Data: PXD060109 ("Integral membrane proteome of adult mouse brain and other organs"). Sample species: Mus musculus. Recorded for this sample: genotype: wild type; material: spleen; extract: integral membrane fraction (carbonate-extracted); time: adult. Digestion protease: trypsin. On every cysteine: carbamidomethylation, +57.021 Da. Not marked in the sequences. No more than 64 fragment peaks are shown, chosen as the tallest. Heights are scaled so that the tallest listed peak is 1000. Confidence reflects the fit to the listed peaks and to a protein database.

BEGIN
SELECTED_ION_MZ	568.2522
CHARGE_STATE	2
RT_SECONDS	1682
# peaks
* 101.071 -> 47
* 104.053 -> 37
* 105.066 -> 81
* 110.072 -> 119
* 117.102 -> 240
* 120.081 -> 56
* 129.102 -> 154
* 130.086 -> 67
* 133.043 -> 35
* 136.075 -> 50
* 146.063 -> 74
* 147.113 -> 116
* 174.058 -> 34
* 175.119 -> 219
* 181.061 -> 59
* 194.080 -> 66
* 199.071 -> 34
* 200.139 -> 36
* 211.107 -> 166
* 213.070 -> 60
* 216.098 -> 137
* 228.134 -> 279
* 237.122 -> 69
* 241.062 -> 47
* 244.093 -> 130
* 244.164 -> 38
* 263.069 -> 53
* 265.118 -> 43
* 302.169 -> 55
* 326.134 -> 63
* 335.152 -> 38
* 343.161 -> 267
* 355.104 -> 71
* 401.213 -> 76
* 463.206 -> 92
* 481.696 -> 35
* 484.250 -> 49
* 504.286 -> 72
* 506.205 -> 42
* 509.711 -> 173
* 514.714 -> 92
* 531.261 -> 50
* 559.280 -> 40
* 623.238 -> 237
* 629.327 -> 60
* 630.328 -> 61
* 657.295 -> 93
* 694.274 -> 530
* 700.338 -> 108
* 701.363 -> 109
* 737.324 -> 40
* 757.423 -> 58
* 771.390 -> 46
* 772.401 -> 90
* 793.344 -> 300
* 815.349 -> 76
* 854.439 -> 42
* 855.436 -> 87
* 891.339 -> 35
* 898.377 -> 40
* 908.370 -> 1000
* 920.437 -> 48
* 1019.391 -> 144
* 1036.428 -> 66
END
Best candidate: VQDVACQCR
ID confidence: 0.99
Mods: only the fixed ones
Precursor error: -1.0 ppm
Share of listed intensity explained: 55%
Bond coverage: 8 of 8
Protein match: Stabilin-1 (Stab1, Q8R4Y4)
Residues: 2302-2310
Organism: Mus musculus
Observed mass: 1134.490 Da
Order not shown by the fragments: none
Peak annotations: 908.370 [y7], 694.274 [y5], 793.344 [y6], 228.134 [b2], 343.161 [b3], 623.238 [y4], 175.119 [y1], 509.711 [y8-H2O++], 211.107 [b2-NH3], 216.098 [int QD-CO], 244.093 [int QD], 463.206 [y3], 1036.428 [y8], 326.134 [b3-NH3], 101.071 [Q immonium], 335.152 [y2], 200.139 [a2], 891.339 [y7-NH3], 133.043 [C(cam) immonium]